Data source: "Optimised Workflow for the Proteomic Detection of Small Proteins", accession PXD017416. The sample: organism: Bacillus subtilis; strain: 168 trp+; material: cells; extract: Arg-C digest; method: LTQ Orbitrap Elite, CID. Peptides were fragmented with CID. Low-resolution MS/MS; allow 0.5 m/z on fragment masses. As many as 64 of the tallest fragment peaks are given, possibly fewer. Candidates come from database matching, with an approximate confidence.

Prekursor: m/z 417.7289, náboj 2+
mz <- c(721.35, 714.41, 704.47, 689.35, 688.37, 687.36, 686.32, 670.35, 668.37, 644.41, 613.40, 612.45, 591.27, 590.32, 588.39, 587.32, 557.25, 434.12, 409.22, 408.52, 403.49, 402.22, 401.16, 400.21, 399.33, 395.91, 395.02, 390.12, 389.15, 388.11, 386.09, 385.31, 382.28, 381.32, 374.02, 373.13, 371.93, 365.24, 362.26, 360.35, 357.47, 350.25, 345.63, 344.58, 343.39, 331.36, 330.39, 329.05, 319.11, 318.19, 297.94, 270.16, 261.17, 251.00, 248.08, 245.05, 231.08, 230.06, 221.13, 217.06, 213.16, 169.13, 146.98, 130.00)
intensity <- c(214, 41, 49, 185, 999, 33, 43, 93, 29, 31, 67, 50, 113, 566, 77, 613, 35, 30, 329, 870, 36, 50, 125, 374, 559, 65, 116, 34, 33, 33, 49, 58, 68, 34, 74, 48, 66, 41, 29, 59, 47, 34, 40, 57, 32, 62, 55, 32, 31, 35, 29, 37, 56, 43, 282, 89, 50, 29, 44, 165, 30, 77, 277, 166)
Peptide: IMRSVTQ
Match probability: 98%
Elemental formula: C34H63N11O11S | Monoisotopic mass: 833.4429 Da | Explained intensity: 60% | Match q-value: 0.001 | Specificity: one end was not made by the enzyme | Order not shown by the fragments: S4-V5
Peak assignments: 688.37 is b6+, 408.52 is p-H2O++, 587.32 is b5+, 590.32 is y5+, 248.08 is y2+, 146.98 is y1+, 721.35 is y6+, 689.35 is b6+ isotope, 130.00 is y1-NH3+, 217.06 is a2+, 401.16 is b3+, 591.27 is y5+ isotope, 670.35 is b6-H2O+, 245.05 is b2+, 588.39 is b5+ isotope, 231.08 is y2-NH3+, 434.12 is y4+, 230.06 is y2-H2O+